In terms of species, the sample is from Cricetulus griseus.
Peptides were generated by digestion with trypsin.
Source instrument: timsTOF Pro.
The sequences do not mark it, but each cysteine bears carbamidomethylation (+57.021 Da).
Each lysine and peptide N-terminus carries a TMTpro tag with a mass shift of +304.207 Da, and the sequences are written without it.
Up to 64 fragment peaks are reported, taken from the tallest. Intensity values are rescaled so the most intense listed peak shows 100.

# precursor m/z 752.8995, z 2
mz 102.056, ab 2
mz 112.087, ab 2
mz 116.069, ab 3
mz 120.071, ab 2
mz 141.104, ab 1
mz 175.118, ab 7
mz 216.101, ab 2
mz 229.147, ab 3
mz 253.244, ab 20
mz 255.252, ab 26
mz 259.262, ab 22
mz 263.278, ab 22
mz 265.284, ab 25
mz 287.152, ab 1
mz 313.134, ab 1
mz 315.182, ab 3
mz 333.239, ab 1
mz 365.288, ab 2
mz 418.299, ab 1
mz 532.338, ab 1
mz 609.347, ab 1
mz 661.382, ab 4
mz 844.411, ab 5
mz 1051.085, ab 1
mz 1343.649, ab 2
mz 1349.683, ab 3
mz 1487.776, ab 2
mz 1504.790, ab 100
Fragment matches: 175.118 y1; 844.411 y7; 418.299 b1; 532.338 b2; 661.382 b3; 1504.790 prec; 102.056 imm. E; 112.087 imm. R-17
Putative peptide: LNEPLSNEER (medium)
Observed mass: 1503.784 Da